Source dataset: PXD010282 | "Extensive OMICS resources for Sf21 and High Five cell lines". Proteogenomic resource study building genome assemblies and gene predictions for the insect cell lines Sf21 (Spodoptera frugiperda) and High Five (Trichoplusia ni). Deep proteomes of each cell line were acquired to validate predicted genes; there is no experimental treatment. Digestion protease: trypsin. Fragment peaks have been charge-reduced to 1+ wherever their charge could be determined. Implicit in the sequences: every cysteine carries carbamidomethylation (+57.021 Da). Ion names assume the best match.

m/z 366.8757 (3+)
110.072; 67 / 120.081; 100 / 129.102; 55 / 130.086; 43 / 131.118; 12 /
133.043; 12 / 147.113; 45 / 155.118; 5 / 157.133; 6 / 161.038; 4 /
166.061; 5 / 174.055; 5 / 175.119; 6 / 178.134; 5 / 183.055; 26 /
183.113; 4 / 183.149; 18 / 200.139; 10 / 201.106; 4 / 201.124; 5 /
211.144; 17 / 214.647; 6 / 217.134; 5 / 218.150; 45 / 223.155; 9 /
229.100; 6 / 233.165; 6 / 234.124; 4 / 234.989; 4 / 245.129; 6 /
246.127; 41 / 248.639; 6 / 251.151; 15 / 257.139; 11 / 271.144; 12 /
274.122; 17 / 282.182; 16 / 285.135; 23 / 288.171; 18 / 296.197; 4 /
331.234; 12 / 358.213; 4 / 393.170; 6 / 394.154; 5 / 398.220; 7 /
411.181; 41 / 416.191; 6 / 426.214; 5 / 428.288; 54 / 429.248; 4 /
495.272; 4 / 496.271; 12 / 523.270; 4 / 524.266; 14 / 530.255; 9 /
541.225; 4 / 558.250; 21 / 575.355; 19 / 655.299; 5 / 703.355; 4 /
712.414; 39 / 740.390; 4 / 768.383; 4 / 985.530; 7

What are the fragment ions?
120.081 Imm-F; 110.072 Imm-H; 129.102 y1-H2O; 428.288 y4; 147.113 y1; 218.150 y2; 130.086 y1-NH3; 246.127 a2; 411.181 int. CLH; 712.414 y6; 285.135 int. HF; 558.250 int. CLHF; 575.355 y5; 183.149 int. PL-CO; 211.144 int. PL; 274.122 b2; 282.182 int. PLA; 251.151 int. LH; 524.266 b4; 133.043 Imm-C(cam); 496.271 a4; 331.234 y3; 257.139 int. HF-CO; 200.139 y2-H2O; 223.155 int. LH-CO; 985.530 y8; 398.220 int. LHF; 214.647 y4²⁺; 245.129 int. FP; 201.124 y2-NH3; 217.134 int. FP-CO; 768.383 b6; 358.213 int. FPL; 740.390 a6; 429.248 int. FPLA; 495.272 int. LHFP

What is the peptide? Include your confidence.
ICLHFPLAK - high, 99%

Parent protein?
Phosphatidylinositol 4-phosphate 3-kinase C2 domain-containing subunit alpha isoform X1 (LOC118263246, A0A9R0EFQ0, Spodoptera frugiperda), residues 1611 to 1619; it is shared, with other genes numbering 2.

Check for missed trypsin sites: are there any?
No.